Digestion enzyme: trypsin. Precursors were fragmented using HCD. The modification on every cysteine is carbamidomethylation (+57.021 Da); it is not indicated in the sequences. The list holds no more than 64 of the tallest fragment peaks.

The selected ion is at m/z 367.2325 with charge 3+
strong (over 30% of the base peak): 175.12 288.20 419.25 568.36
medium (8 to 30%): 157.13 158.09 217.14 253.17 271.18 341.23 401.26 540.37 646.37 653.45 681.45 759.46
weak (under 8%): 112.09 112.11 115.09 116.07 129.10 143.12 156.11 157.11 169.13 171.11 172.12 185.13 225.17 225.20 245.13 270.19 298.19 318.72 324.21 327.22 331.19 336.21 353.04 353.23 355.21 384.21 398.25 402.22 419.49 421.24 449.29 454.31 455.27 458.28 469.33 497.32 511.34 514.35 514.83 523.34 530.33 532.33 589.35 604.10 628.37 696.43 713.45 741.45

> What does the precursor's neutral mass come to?
Subtract 1.00728 from the m/z and multiply the result by 3: 1098.676 Da.

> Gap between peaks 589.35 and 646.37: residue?
The distance between the peaks is 57.02, which fits the residue mass of glycine (G), 57.02.

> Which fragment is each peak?
175.12 = y1 | 288.20 = y2 | 419.25 = y3 | 532.33 = y4 | 589.35 = y5 | 646.37 = y6 | 759.46 = y7 | 458.28 = y8²⁺ | 514.83 = y9²⁺ | 185.13 = b2 | 341.23 = b3 | 454.31 = b4 | 511.34 = b5 | 568.36 = b6 | 681.45 = b7 | 157.11 = y1-H2O | 158.09 = y1-NH3 | 270.19 = y2-H2O | 271.18 = y2-NH3 | 402.22 = y3-NH3 | 324.21 = b3-NH3 | 157.13 = a2 | 540.37 = a6 | 653.45 = a7 | 143.12 = int(LG-CO) | 171.11 = int(LG) | 217.14 = int(IM-CO) | 245.13 = int(IM) | 112.09 = imm R-NH3

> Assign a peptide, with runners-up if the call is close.
AIRLGGIMLR - 0.99

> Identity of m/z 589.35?
m/z 589.35 = y5; the last 5 residues (GIMLR), charge 1+.

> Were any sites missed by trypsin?
The sequence shows 1: after R3.

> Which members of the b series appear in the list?
b2, b3, b4, b5, b6 and b7.

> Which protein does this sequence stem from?
Glucocorticoid modulatory element-binding protein 1 (GMEB1, Q9Y692), residues 148 to 157.